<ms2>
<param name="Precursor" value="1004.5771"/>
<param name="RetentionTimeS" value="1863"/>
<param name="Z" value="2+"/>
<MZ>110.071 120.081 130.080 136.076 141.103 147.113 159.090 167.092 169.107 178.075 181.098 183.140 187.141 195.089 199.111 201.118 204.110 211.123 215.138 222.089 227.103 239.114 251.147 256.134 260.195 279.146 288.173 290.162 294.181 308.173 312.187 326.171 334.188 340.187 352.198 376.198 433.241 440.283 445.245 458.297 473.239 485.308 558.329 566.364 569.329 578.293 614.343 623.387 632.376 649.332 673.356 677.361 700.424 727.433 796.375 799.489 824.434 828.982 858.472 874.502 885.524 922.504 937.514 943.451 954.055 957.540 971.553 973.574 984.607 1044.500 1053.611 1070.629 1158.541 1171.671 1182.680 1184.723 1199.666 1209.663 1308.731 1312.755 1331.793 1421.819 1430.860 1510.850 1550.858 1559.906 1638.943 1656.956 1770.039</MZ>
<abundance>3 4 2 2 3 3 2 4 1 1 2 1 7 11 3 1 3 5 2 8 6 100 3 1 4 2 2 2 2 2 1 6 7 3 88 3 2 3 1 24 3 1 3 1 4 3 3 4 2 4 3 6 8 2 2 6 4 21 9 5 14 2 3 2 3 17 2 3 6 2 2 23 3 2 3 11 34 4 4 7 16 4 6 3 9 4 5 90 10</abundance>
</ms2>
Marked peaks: 147.113 -> y1 +K; 260.195 -> y2 +L; 458.297 -> y4 +PT; 700.424 -> y6 +LE; 799.489 -> y7 +V; 984.607 -> y8 +K(cam); 1184.723 -> y10 +LS; 1331.793 -> y11 +F; 1430.860 -> y12 +V; 1559.906 -> y13 +E; 1656.956 -> y14 +P; 828.982 -> y14(2+); 1770.039 -> y15 +L; 885.524 -> y15(2+); 954.055 -> y16(2+) +H; 239.114 -> b2 +TH; 352.198 -> b3 +L; 578.293 -> b5 +PE; 677.361 -> b6 +V; 824.434 -> b7 +F; 937.514 -> b8 +L; 1209.663 -> b10 +SK(cam); 1308.731 -> b11 +V; 1421.819 -> b12 +L; 1550.858 -> b13 +E; 440.283 -> y4-H2O; 569.329 -> y5-H2O; 1638.943 -> y14-H2O; 334.188 -> b3-H2O; 215.138 -> internal TL; 227.103 -> internal PE; 326.171 -> internal PEV; 340.187 -> internal LPE; 473.239 -> internal PEVF; 485.308 -> internal LSK(cam)V; 673.356 -> internal PEVFLS; 110.071 -> immonium H; 120.081 -> immonium F
Leading candidate: THLPEVFLSK(cam)VLEPTLK
Reliability: fairly high, 90%
Calculated mass: 2007.1405 Da; Precursor mass error: -0.4 ppm; Share of listed intensity explained: 70%; Bonds covered: 15 of 16; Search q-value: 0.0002; Measured neutral mass: 2007.140 Da; Order taken from the database: P14-T15

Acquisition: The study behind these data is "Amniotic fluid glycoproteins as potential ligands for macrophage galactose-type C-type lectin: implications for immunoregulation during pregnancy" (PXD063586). Material from Homo sapiens was analysed. Enzymatic digestion was performed using trypsin. Instrument of acquisition: Orbitrap Exploris 480.